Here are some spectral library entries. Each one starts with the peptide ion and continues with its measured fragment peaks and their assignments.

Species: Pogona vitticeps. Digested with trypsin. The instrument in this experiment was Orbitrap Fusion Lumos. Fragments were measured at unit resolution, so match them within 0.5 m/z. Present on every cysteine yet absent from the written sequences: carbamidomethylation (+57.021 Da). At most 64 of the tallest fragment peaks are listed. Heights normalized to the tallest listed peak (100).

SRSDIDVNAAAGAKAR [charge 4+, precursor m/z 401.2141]
(158.23, 6.8), (175.29, 5.5) "y1", (186.27, 8.7), (187.27, 10.8), (214.28, 4.2), (223.60, 3.3), (227.23, 4.1) "b2-NH3", (240.27, 3.6), (244.31, 3.9) "b2", (246.31, 5.3) "y2",
(251.93, 7.9), (257.27, 8.4), (266.32, 17.6), (285.31, 3.8), (287.46, 16.1) "y6^2", (306.90, 5.2), (311.36, 4.1), (322.85, 17.7) "y7^2", (323.53, 6.1), (328.35, 4.4),
(337.82, 4.6), (357.32, 5.4) "y3-NH3", (358.32, 19.8) "y8^2", (359.04, 7.1), (363.42, 8.5), (371.25, 3.3), (374.38, 9.4) "y3", (376.44, 3.7), (383.31, 6.7), (384.30, 4.4),
(392.72, 5.3), (398.15, 6.0), (406.86, 12.2), (415.37, 31.1) "y9^2", (416.05, 8.3), (421.02, 8.0), (428.33, 6.4), (445.14, 5.4), (446.31, 61.7) "b4", (456.30, 4.2),
(463.03, 3.4), (464.70, 10.0) "y10^2", (498.34, 6.0), (499.36, 8.5), (502.41, 33.3) "y5", (508.48, 6.4), (513.69, 5.3), (522.22, 7.8), (536.53, 3.4), (556.40, 3.9) "y6-NH3",
(559.36, 21.2) "b5", (561.32, 3.4), (573.45, 46.6) "y6", (583.36, 3.7), (586.59, 6.3), (602.38, 5.1), (612.38, 10.6), (644.46, 33.9) "y7", (654.46, 4.0), (674.33, 100.0) "b6",
(715.45, 10.9) "y8", (725.47, 3.6), (773.39, 7.0) "b7", (829.52, 6.4) "y9"
Confidence: almost certain

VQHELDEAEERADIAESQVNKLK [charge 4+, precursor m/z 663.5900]
(201.15, 11.8), (408.74, 14.1), (502.33, 20.6) "y4", (508.75, 12.1), (534.49, 21.3) "y14^3", (585.34, 13.4), (599.52, 11.2), (601.50, 43.5) "y5", (607.16, 79.3) "b5", (614.90, 18.0),
(628.01, 13.6), (629.40, 12.5), (634.77, 32.8), (637.53, 12.1), (639.25, 23.3), (642.06, 14.2), (645.31, 19.3), (647.85, 15.3), (655.09, 33.5), (658.02, 23.1),
(659.53, 33.9), (670.36, 11.9), (705.09, 24.1), (708.03, 14.2), (712.52, 18.7), (717.67, 11.9), (725.99, 12.0), (732.52, 14.1), (736.25, 12.6), (740.44, 12.5),
(741.23, 16.3), (746.71, 11.3), (750.56, 17.6), (757.41, 25.3), (762.19, 59.1) "b13^2", (777.06, 11.5), (782.29, 16.8), (800.85, 22.5) "y14^2", (803.00, 17.3), (805.01, 30.0),
(809.04, 100.0) "y21^3", (814.00, 12.6), (816.55, 31.0) "y7", (818.69, 53.3) "b14^2", (826.63, 22.4), (829.49, 13.3), (836.26, 23.0), (842.55, 11.5), (845.58, 27.0), (854.40, 61.7) "b15^2",
(866.05, 17.5), (875.31, 12.0), (882.97, 14.5), (884.55, 18.0), (888.45, 17.2), (900.60, 23.4), (902.85, 12.9), (911.64, 14.2), (918.67, 40.5) "b16^2", (928.56, 12.6),
(945.48, 21.0) "y8", (953.44, 16.5), (1016.73, 12.8) "y9", (1026.37, 11.9)
Confidence: almost certain

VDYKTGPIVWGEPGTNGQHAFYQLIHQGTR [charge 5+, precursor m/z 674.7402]
(159.15, 39.5) "W immonium", (356.24, 15.5) "y6^2", (373.29, 14.3), (461.38, 16.2) "y4", (507.28, 26.3), (574.87, 13.3), (587.22, 13.5), (594.92, 26.1), (596.45, 20.7), (598.39, 50.7) "y5",
(601.48, 27.1), (618.77, 14.4), (624.56, 15.3), (631.55, 14.3), (636.32, 16.6), (638.86, 16.3), (643.67, 26.3) "y17^3", (648.10, 15.7), (657.74, 20.4), (660.33, 13.5),
(664.32, 25.4) "b6", (667.69, 18.8), (669.88, 28.5), (703.52, 13.9), (706.71, 15.3), (711.46, 25.3) "y6", (712.64, 37.9), (718.53, 16.5), (722.26, 14.0), (725.88, 17.3),
(729.28, 19.4), (735.81, 20.3), (738.31, 19.5), (741.53, 13.9), (748.47, 13.3), (755.70, 18.0), (759.06, 14.3), (760.99, 14.1), (764.45, 17.7), (787.53, 16.3),
(794.16, 17.2), (799.60, 17.6), (816.30, 15.1), (824.56, 29.2) "y7", (828.63, 24.0) "y14^2", (838.44, 17.4), (846.58, 17.9) "a8", (849.43, 14.2), (856.48, 15.5) "b8-H2O", (874.54, 52.7) "b8",
(885.69, 21.5) "y15^2", (935.70, 17.7), (945.54, 15.7), (952.58, 19.4) "y8", (955.58, 23.4), (964.70, 27.8) "y17^2", (973.54, 58.7) "b9", (980.74, 13.4), (1004.30, 22.8), (1013.27, 100.0) "y18^2",
(1105.85, 19.1), (1115.66, 23.0) "y9", (1262.65, 20.6) "y10", (1333.73, 15.7) "y11"
Confidence: almost certain

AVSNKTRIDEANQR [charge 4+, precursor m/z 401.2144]
(171.20, 19.4) "b2", (175.16, 14.4) "y1", (202.19, 7.3), (226.27, 8.7), (286.30, 13.9) "y2-NH3", (303.33, 40.2) "y2", (313.24, 8.0), (383.27, 8.0), (408.32, 28.9), (417.35, 54.2) "y3",
(428.33, 14.5), (432.05, 13.7), (437.92, 9.9), (443.30, 15.5), (449.01, 13.7), (454.71, 8.3), (457.90, 15.0), (458.97, 22.8), (460.51, 16.9), (464.00, 8.9),
(466.80, 40.0), (472.62, 100.0), (478.05, 35.2) "y12^3", (478.75, 11.7), (484.54, 8.8) "b9-H2O^2", (485.44, 10.5), (486.17, 15.0), (488.39, 14.4) "y4", (493.53, 40.6) "b9^2", (499.54, 17.4),
(505.44, 23.2), (508.52, 13.5), (511.12, 12.5), (522.46, 7.8), (534.58, 17.7), (543.10, 45.6), (543.98, 26.9), (549.48, 7.5), (551.99, 43.3) "y9^2", (557.99, 41.5) "b10^2",
(582.33, 9.1), (598.25, 9.9), (599.33, 23.2) "y5-H2O", (600.35, 9.5) "y5-H2O 13C", (607.23, 36.8), (608.05, 13.2), (615.80, 55.5) "y10^2", (617.32, 9.9) "y5", (620.98, 8.7), (655.69, 11.5),
(663.50, 7.7), (664.55, 26.4), (669.99, 14.3), (673.05, 23.4) "y11^2", (678.53, 17.7), (699.50, 9.9), (707.75, 26.7), (708.55, 9.1), (716.57, 33.8) "y12^2", (743.44, 8.8),
(815.48, 20.8), (927.44, 8.2), (944.52, 34.8), (1015.55, 16.2)
Confidence: almost certain

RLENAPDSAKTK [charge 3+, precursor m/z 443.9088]
(175.22, 4.3), (213.17, 12.3), (220.21, 5.8), (239.16, 4.1), (248.21, 13.6) "y2", (267.74, 5.2), (270.27, 7.3) "b2", (276.18, 6.4), (294.23, 5.3), (311.85, 34.6),
(320.84, 59.6), (358.37, 5.5), (364.90, 13.3) "y7-H2O^2", (367.21, 4.8), (371.23, 6.4), (373.77, 45.4) "y7^2", (376.35, 6.3) "y3", (383.30, 4.1), (385.24, 12.9), (388.32, 4.5),
(391.62, 8.5), (392.35, 3.8), (395.80, 5.3), (399.33, 22.3) "b3", (400.61, 18.3), (401.26, 5.7), (402.30, 28.0), (409.35, 5.2) "y8^2", (411.07, 5.8), (417.75, 13.2),
(425.66, 4.9), (426.54, 7.9), (429.25, 5.0), (431.76, 5.8), (435.43, 41.5), (438.35, 7.2), (440.31, 3.8), (447.38, 5.2) "y4", (471.40, 5.8), (485.37, 10.9) "a4",
(486.33, 6.1), (499.40, 7.8), (503.36, 53.9), (513.36, 100.0) "b4", (516.29, 3.7), (529.41, 4.0), (530.36, 7.6), (534.35, 25.8) "y5", (535.48, 3.6) "y5 13C", (551.06, 4.1),
(556.41, 41.2) "a5", (564.31, 4.6), (567.33, 9.7) "b5-NH3", (584.40, 57.0) "b5", (600.32, 8.7), (606.18, 4.7), (614.58, 8.1), (622.42, 8.6), (631.38, 7.1), (640.36, 60.4),
(649.40, 36.2) "y6", (728.47, 8.8) "y7-H2O", (746.45, 59.6) "y7", (796.41, 6.4) "b7"
Confidence: almost certain